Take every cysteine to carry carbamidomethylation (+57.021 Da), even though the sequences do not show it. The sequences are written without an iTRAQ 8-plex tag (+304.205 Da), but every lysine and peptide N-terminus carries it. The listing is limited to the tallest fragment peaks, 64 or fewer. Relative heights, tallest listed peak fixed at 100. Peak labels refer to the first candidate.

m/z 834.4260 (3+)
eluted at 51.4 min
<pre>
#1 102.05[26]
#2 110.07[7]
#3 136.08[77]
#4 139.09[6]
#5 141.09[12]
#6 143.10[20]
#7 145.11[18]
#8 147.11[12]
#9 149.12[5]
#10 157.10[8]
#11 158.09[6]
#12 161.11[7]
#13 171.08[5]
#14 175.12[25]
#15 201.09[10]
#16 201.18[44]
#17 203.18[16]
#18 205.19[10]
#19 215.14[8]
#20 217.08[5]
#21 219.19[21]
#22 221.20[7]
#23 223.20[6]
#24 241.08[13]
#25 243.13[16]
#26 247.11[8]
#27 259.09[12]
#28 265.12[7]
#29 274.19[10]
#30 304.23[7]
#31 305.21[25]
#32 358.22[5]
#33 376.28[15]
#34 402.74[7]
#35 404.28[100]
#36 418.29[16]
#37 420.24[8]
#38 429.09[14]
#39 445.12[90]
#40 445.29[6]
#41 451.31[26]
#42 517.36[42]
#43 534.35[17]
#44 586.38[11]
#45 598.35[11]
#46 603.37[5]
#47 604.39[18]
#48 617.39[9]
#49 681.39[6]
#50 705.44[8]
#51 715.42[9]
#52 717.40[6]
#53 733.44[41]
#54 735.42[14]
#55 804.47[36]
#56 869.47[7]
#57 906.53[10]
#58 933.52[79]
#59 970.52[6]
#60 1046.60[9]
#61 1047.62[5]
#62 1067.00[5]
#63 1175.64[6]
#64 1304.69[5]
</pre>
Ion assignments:
| m/z | ion |
|---|---|
| 451.31 | y1 |
| 598.35 | y2 |
| 404.28 | b1 |
| 517.36 | b2 |
| 604.39 | b3 |
| 733.44 | b4 |
| 804.47 | b5 |
| 933.52 | b6 |
| 1046.60 | b7 |
| 1175.64 | b8 |
| 1304.69 | b9 |
| 534.35 | y2-CH4SO |
| 681.39 | y3-CH4SO |
| 869.47 | y5-CH4SO |
| 970.52 | y6-CH4SO |
| 586.38 | b3-H2O |
| 715.42 | b4-H2O |
| 376.28 | a1 |
| 705.44 | a4 |
| 201.09 | internal-EA |
| 215.14 | internal-EL-CO |
| 217.08 | internal-SE |
| 241.08 | internal-EE-H2O |
| 243.13 | internal-EL |
| 247.11 | internal-YT-H2O |
| 259.09 | internal-EE |
| 265.12 | internal-YT |
| 102.05 | immonium E |
| 136.08 | immonium Y |
| 305.21 | tag ion |
| 1047.62 | b7 isotope |
Proposed peptides:
* VISEAELEEYTSTM(ox)M(ox)K (confidence 99%)
Modifications: oxidation on M14 and oxidation on M15
Monoisotopic mass: 2500.2538 Da
Bond coverage: 11 of 15
Order not fixed by the main ion series: Y10-M14

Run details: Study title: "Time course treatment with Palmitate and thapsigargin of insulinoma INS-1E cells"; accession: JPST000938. Organism: Rattus rattus. The sample: material: INS-1E insulinoma cells; strain: INS-1E. Digestion enzyme: trypsin. The spectra come from LTQ Orbitrap Velos, and fragmentation was by HCD.